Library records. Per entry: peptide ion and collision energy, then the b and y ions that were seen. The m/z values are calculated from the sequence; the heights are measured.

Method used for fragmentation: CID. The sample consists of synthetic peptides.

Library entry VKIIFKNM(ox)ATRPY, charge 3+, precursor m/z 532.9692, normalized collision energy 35
228.17 6 b2
279.13 2 y2
341.25 3 b3
435.24 1 y3
454.34 1 b4
495.79 1 b8++
498.75 3 y8++
572.28 8 y9++
607.32 2 y5
628.83 17 y10++
659.89 1 b11++
685.37 100 y11++
749.42 2 y12++
754.36 3 y6
868.40 2 y7

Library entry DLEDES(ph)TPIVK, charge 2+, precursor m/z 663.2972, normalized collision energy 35
229.12 27 b2
246.18 5 y2
279.19 2 y5++
358.16 23 b3
359.27 15 y3
362.69 3 y6++
427.21 6 y7++
456.32 100 y4
473.19 17 b4
484.72 11 y8++
549.24 46 y9++
557.37 9 y5
602.23 23 b5
605.78 40 y10++
724.36 30 y6
769.23 14 b6
853.41 25 y7
870.28 18 b7
967.33 5 b8
968.43 81 y8
1080.41 13 b9
1097.48 23 y9
1179.48 19 b10

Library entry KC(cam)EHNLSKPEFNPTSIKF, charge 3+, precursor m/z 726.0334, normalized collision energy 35
294.18 8 y2
335.14 2 b5++
391.68 2 b6++
407.27 2 y3
418.18 2 b3
435.20 2 b7++
494.30 3 y4
499.25 15 b8++
541.78 2 y9++
547.77 2 b9++
555.23 5 b4
590.31 23 y10++
595.34 1 y5
612.30 6 b10++
654.35 4 y11++
669.28 6 b5
685.83 6 b11++
692.40 9 y6
697.87 6 y12++
742.85 12 b12++
754.41 3 y13++
782.36 10 b6
791.38 2 b13++
806.44 4 y7
811.43 5 y14++
841.90 5 b14++
869.39 18 b7
879.96 9 y15++
885.42 22 b15++
941.96 100 b16++
944.48 11 y16++
953.51 6 y8
997.49 16 b8
1006.01 9 b17++
1024.50 32 y17++
1082.55 2 y9
1179.60 25 y10

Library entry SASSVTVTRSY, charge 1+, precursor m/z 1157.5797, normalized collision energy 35
425.21 4 y3
432.21 4 b5
526.26 13 y4
533.26 7 b6
625.33 13 y5
632.33 4 b7
726.38 13 y6
825.45 13 y7
889.47 100 b9
912.48 18 y8
976.51 53 b10
999.51 16 y9
1070.55 7 y10

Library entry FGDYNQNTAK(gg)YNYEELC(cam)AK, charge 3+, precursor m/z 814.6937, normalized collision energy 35
320.12 12 b3
375.18 1 y6++
378.18 17 y3
456.71 4 y7++
483.19 6 b4
491.26 20 y4
513.73 2 y8++
595.26 6 y9++
597.23 11 b5
620.31 33 y5
627.28 10 b10++
708.81 28 b11++
716.33 36 y10++
725.29 15 b6
749.35 100 y6
751.85 36 y11++
765.83 18 b12++
802.37 17 y12++
839.33 30 b7
847.37 16 b13++
859.40 30 y13++
911.89 3 b14++
912.41 78 y7
923.43 28 y14++
940.38 9 b8
976.41 10 b15++
980.45 49 y15++
1011.42 23 b9
1026.46 57 y8
1032.95 3 b16++
1061.98 26 y16++
1112.97 4 b17++
1119.49 10 y17++
1148.00 10 y18++
1148.48 19 b18++
1189.52 49 y9
1253.55 9 b10
1416.62 4 b11
1431.66 3 y10
1502.69 1 y11

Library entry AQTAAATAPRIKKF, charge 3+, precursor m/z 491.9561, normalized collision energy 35
166.09 1 y1
200.10 8 b2
301.15 3 b3
430.28 1 y7++
470.25 3 b10++
480.80 100 y8++
516.32 2 y9++
551.84 7 y10++
587.36 15 y11++
637.88 53 y12++

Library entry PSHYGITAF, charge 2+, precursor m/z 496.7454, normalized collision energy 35
166.09 30 y1
237.12 15 y2
322.15 4 b3
328.16 5 b6++
338.17 36 y3
378.69 14 b7++
404.70 1 y7++
414.21 51 b8++
448.22 1 y8++
451.26 3 y4
485.21 14 b4
508.28 2 y5
542.24 4 b5
655.32 100 b6
671.34 7 y6
756.37 25 b7
827.40 39 b8

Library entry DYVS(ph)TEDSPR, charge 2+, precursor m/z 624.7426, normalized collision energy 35
272.17 31 y2
279.10 68 b2
359.20 37 y3
378.17 39 b3
436.16 2 y7++
474.23 30 y4
485.70 68 y8++
545.16 2 b4
567.23 59 y9++
603.27 48 y5
646.21 3 b5
704.32 21 y6
775.25 5 b6
871.32 100 y7
890.28 12 b7
970.39 40 y8
977.31 16 b8
1074.37 3 b9

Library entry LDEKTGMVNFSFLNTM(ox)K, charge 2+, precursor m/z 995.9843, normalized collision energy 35
294.15 2 y2
358.16 2 b3
395.20 4 y3
486.26 4 b4
494.74 2 b9++
502.25 1 y8++
509.24 5 y4
559.27 8 y9++
587.30 11 b5
611.79 2 b11++
622.32 7 y5
644.33 4 b6
674.33 1 y11++
702.84 2 y12++
741.87 3 b13++
753.36 3 y13++
769.39 12 y6
775.37 14 b7
798.89 13 b14++
817.41 16 y14++
849.41 5 b15++
856.42 31 y7
874.43 28 b8
881.93 100 y15++
922.93 9 b16++
939.44 19 y16++
988.48 2 b9
1003.49 6 y8
1117.53 44 y9
1135.55 14 b10
1216.60 25 y10
1222.58 9 b11
1347.64 7 y11
1369.65 7 b12
1404.67 29 y12
1482.73 9 b13
1505.71 30 y13
1596.77 7 b14
1633.81 2 y14
1697.82 7 b15
1844.86 2 b16

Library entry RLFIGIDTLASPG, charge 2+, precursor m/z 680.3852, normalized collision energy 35
260.12 17 y3
331.16 3 y4
417.26 3 b3
444.25 1 y5
458.77 2 b8++
515.31 5 b9++
530.34 5 b4
545.29 2 y6
550.83 12 b10++
587.37 2 b5
594.34 43 b11++
642.87 7 b12++
660.32 7 y7
700.45 19 b6
815.48 3 b7
830.43 3 y9
916.53 4 b8
943.51 3 y10
1029.61 18 b9
1100.65 51 b10
1187.68 100 b11

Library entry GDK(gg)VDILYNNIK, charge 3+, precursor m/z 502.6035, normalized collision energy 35
173.06 1 b2
326.18 14 y5++
371.69 14 b6++
374.24 3 y3
382.72 31 y6++
415.19 4 b3
428.23 67 b7++
439.26 7 y7++
488.28 20 y4
496.77 1 y8++
514.26 7 b4
546.31 1 y9++
566.79 1 b9++
623.81 2 b10++
629.29 9 b5
651.35 100 y5
667.38 5 y10++
680.35 5 b11++
724.89 2 y11++
742.37 38 b6
764.43 15 y6
855.46 8 b7